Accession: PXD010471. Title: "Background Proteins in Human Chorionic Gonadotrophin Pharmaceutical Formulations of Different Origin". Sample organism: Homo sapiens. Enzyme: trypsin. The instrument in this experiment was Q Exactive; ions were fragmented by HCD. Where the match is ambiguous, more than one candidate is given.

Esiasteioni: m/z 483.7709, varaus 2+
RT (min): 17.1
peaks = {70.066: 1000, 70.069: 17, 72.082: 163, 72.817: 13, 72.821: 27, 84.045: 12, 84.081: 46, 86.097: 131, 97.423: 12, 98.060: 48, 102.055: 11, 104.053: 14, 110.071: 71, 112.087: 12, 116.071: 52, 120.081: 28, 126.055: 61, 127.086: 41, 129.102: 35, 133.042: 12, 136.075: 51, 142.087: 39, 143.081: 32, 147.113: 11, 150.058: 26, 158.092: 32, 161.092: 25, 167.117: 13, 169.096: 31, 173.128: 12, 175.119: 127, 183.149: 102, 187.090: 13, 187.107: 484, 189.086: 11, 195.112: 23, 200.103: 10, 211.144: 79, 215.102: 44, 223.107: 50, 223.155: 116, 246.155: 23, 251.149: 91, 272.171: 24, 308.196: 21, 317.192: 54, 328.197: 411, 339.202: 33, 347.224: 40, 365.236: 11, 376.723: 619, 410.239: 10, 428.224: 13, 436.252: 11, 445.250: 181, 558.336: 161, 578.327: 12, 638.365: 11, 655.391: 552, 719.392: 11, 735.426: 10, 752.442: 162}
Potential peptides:
1) DVPPLQAAR 99%
Error: -2.3 ppm | Backbone bonds with an ion: 7 of 8 | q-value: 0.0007 | Protein: Putative transmembrane protein INAFM2 (INAFM2, P0DMQ5) | Species: Homo sapiens | Observed mass: 965.527 Da
Fragment ions: 70.066 immonium P, 376.723 y7²⁺, 655.391 y6, 187.107 a2, 328.197 y6²⁺, 445.250 y4, 72.082 immonium V, 752.442 y7, 558.336 y5, 86.097 immonium L/I, 175.119 y1, 183.149 internal-PL-CO, 211.144 internal-PL, 317.192 y3, 215.102 b2, 339.202 internal-PLQ, 158.092 y1-NH3, 143.081 internal-AA, 195.112 internal-PP, 246.155 y2, 308.196 internal-PPL, 167.117 internal-PP-CO, 428.224 y4-NH3, 578.327 internal-PPLQAA, 112.087 immonium R-NH3, 84.045 immonium Q-NH3, 436.252 internal-PPLQ, 638.365 y6-NH3, 410.239 internal-PLQA, 200.103 internal-QA